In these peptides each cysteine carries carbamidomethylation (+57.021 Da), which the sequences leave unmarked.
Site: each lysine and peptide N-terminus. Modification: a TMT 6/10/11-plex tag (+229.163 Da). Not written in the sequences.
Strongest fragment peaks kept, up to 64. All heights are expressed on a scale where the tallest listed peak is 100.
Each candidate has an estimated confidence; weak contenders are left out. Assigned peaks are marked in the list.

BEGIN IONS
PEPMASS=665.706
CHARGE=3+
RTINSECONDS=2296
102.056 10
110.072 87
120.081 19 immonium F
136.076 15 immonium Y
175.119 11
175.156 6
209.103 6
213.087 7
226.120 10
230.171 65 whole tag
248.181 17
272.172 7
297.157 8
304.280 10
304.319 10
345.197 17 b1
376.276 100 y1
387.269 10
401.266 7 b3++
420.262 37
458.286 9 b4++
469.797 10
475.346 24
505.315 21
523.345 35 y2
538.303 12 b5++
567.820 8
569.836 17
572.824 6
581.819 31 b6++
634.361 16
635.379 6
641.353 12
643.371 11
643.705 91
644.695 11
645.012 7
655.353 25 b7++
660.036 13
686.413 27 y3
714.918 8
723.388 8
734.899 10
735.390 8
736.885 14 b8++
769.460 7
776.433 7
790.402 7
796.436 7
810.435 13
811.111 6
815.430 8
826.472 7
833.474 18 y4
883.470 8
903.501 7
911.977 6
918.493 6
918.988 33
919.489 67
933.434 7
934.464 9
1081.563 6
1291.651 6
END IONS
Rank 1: DKVNCSFYFK
Estimated confidence: 99%
Calculated monoisotopic mass: 1994.0904 Da
Explained intensity: 35%
Bond coverage: 8 of 9
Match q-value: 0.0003

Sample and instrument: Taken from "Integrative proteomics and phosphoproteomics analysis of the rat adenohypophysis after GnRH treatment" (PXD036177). Sample: Rattus norvegicus. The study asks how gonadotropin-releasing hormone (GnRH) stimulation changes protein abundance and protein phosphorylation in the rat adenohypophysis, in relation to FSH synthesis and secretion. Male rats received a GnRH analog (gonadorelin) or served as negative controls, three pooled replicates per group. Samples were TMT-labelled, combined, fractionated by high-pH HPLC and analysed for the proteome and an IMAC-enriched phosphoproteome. Recorded for this sample: material: adenohypophysis; multiplexed conditions: negative control and GnRH (gonadorelin) treated. Enzyme: trypsin. Data were collected with HCD fragmentation on Q Exactive HF.